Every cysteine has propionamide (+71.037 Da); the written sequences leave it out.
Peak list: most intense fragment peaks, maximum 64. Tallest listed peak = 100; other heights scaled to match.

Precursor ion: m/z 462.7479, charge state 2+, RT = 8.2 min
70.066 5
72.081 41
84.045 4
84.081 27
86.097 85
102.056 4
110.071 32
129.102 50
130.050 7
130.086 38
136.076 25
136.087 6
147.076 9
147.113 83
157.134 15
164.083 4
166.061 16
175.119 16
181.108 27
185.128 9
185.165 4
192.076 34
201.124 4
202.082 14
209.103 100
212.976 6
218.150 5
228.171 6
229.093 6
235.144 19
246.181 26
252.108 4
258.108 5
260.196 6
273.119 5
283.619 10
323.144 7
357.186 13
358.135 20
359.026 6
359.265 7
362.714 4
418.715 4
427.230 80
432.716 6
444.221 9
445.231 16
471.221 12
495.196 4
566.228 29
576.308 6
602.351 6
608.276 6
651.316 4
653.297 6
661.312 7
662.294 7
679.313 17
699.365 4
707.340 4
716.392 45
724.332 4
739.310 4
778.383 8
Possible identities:
#1 AHNNEIVK | firm
Mods: none
Calculated mass: 923.4825 Da
Precursor error: -1.3 ppm
Bond coverage: 6 of 7
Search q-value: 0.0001
From protein: IQ motif containing GTPase activating protein 2 (IQGAP2, A0AAA9TLU6)
Species: Bos taurus
Measured neutral mass: 923.481 Da
Order taken from the database: N4-E5
Peak labels:
70.066 5 none
72.081 41 immonium V
84.045 4 immonium E-H2O
84.081 27 immonium K-NH3
86.097 85 immonium L/I
102.056 4 immonium E
110.071 32 immonium H
129.102 50 y1-H2O+
130.050 7 none
130.086 38 y1-NH3+
136.076 25 none
136.087 6 none
147.076 9 none
147.113 83 y1+
157.134 15 none
164.083 4 none
166.061 16 none
175.119 16 none
181.108 27 a2+
185.128 9 none
185.165 4 none
192.076 34 none
201.124 4 none
202.082 14 none
209.103 100 b2+
212.976 6 none
218.150 5 none
228.171 6 y2-H2O+
229.093 6 int NN
235.144 19 none
246.181 26 y2+
252.108 4 int HN
258.108 5 none
260.196 6 none
273.119 5 none
283.619 10 b5++
323.144 7 b3+
357.186 13 none
358.135 20 int NNE
359.026 6 none
359.265 7 y3+
362.714 4 none
418.715 4 y7-NH3++
427.230 80 y7++
432.716 6 none
444.221 9 none
445.231 16 none
471.221 12 int NNEI
495.196 4 int HNNE
566.228 29 b5+
576.308 6 none
602.351 6 y5+
608.276 6 none
651.316 4 a6+
653.297 6 none
661.312 7 none
662.294 7 b6-NH3+
679.313 17 b6+
699.365 4 y6-NH3+
707.340 4 none
716.392 45 y6+
724.332 4 none
739.310 4 none
778.383 8 b7+

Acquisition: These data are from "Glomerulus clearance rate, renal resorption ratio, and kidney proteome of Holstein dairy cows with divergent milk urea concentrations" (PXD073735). Species of origin: Bos taurus. Recorded for this sample: strain: German Holstein; material: kidney cortex and medulla; medium: total mixed ration, 15% crude protein. Proteins were subjected to digestion with trypsin. These spectra were measured on Q Exactive HF.